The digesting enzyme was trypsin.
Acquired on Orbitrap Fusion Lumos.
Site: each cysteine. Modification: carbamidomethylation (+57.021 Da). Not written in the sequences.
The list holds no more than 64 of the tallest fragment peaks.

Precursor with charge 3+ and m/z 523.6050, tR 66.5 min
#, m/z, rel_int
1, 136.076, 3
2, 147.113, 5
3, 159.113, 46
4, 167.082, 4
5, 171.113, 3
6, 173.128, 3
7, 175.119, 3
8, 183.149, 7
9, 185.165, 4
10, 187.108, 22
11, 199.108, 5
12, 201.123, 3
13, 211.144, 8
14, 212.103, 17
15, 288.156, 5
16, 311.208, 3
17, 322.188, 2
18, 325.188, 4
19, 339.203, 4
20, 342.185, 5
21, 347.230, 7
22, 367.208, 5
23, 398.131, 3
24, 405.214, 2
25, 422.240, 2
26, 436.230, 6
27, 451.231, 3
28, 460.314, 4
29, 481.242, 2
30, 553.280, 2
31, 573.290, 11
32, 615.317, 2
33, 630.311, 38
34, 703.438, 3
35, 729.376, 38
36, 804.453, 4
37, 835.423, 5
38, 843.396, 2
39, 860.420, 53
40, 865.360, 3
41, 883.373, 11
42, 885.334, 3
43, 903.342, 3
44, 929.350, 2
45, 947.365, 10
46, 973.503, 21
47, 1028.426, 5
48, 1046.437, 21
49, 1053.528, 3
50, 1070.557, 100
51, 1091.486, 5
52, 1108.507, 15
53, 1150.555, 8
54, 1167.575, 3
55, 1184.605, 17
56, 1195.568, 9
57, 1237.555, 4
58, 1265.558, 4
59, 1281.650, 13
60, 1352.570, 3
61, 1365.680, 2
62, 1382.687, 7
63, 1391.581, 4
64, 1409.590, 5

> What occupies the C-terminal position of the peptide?
Arginine, written R.

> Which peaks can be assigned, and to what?
159.113: a(2), 171.113: int TP-CO, 173.128: int VT-CO, 175.119: y(1), 183.149: int PL-CO, 187.108: b(2), 199.108: int TP, 201.123: int VT, 211.144: int PL, 212.103: int PN, 288.156: b(3), 322.188: y(2), 325.188: int NPL, 342.185: int PLM, 422.240: int PNPL, 436.230: y(3), 481.242: b(5)-H2O, 553.280: int PNPLM, 573.290: y(4), 630.311: y(5), 729.376: y(6), 843.396: y(7)-NH3, 860.420: y(7), 973.503: y(8), 1053.528: y(9)-NH3, 1070.557: y(9), 1167.575: y(10)-NH3, 1184.605: y(10), 1281.650: y(11), 1365.680: y(12)-NH3

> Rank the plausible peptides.
SVTPNPLMVGHNFR
How sure: 0.99